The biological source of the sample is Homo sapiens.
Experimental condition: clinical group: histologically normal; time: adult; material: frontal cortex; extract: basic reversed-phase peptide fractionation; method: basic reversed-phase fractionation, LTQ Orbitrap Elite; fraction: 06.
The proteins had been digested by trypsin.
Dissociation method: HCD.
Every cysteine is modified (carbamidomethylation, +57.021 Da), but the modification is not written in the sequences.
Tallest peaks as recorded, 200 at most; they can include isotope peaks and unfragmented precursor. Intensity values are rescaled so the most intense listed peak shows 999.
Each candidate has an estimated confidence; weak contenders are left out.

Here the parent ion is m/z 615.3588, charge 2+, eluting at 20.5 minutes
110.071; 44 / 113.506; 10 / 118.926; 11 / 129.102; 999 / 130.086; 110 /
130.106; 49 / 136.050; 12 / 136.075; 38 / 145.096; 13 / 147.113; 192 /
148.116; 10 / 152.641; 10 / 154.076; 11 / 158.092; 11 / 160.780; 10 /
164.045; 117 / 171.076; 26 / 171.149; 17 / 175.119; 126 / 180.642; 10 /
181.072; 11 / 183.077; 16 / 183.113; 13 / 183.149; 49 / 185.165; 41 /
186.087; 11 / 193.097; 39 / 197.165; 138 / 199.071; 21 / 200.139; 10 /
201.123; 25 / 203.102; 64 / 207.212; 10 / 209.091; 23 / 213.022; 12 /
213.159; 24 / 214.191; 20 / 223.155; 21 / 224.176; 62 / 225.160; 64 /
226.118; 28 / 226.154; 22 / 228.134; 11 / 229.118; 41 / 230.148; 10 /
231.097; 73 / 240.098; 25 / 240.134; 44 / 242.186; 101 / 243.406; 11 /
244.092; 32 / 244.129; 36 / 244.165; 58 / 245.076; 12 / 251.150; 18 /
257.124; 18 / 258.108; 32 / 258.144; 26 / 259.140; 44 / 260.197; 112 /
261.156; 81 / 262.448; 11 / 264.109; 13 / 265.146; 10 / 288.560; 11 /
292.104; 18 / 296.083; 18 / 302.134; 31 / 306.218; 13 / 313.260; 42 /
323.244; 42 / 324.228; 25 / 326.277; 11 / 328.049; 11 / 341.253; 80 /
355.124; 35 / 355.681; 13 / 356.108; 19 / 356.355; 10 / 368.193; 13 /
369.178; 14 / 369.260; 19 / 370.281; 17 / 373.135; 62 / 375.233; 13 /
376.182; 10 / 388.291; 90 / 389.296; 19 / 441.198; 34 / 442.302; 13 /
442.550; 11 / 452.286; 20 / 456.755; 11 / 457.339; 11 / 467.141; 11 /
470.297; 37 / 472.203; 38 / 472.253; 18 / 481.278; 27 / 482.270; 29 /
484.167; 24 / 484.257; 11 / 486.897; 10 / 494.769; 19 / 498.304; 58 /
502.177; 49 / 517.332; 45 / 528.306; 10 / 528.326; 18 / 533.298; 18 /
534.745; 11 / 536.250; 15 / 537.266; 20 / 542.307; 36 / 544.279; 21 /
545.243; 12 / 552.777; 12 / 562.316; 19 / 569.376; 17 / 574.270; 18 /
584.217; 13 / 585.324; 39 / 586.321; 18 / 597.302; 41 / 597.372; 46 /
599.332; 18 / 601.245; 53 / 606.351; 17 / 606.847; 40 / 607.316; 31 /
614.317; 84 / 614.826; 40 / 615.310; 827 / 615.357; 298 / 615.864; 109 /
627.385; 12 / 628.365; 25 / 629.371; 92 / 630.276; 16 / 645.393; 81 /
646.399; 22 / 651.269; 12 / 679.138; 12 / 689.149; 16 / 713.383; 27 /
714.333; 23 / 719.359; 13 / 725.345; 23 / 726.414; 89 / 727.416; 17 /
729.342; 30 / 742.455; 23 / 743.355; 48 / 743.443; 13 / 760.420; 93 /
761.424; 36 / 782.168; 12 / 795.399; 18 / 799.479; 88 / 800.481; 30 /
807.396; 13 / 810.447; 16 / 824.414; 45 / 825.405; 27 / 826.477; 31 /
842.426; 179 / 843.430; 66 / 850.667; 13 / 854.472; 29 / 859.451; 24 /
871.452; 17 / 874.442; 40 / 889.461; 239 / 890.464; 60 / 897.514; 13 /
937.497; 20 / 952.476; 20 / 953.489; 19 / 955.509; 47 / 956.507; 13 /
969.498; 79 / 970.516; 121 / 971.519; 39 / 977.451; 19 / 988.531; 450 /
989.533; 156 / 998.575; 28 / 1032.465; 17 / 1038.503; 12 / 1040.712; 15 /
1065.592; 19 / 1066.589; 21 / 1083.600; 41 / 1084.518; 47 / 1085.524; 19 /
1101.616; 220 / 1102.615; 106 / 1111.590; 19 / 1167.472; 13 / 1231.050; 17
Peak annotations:
  129.102 y1-18
  988.531 y8
  615.357 p(2+)
  889.461 y7
  1101.616 y9
  147.113 y1
  842.426 b7
  989.533 y8 isotope
  970.516 b8
  260.197 y2
  130.086 y1-17
  615.864 p(2+) isotope
  1102.615 y9 isotope
  242.186 b2
  760.420 y6
  388.291 y3
  645.393 y5
  341.253 b3
  843.430 b7 isotope
  225.160 b2-17
  373.135 internal-EDQ
  224.176 b2-18
  890.464 y7 isotope
  130.106 y1-18 isotope
  502.177 internal-EDQE
  824.414 b7-18
  517.332 y4
  240.134 internal-EK-18
  313.260 a3
  323.244 b3-18
  229.118 internal-VE
  185.165 internal-LV-28
  1083.600 b9
  606.847 p-17(2+)
  585.324 b5
  971.519 b8 isotope
  472.203 internal-VEDQ
  470.297 b4
  761.424 y6 isotope
  542.307 b9(2+)
  355.124 internal-EDQ-18
  258.108 internal-QE
  244.092 internal-DQ
  825.405 b7-17
  713.383 b6
  258.144 internal-EK
  201.123 internal-VE-28
  628.365 y5-17
  240.098 internal-QE-18
  324.228 b3-17
  213.159 internal-LV
  646.399 y5 isotope
  1066.589 b9-18 isotope
  214.191 a2
  452.286 b4-18
  389.296 y3 isotope
  494.769 y8(2+)
  1065.592 b9-18
  533.298 b9-18(2+)
  370.281 y3-18
  871.452 y7-18
  606.351 p-18(2+)
  442.302 a4
  245.076 internal-ED
  627.385 y5-18
  148.116 y1 isotope
  230.148 internal-EK-28
Peptide matches:
#1 KLVEDQEKLK (99%)
Modified residues: none; Elemental formula: C54H96N14O18; Calculated monoisotopic mass: 1228.7027 Da; Precursor mass error: +0.3 ppm; Share of listed intensity explained: 55%; Source protein: B-cell receptor-associated protein 29 (BCAP29, Q9UHQ4); Location: 179-188; Organism: Homo sapiens; Measured neutral mass: 1228.703 Da; Residues whose order the peaks leave open: none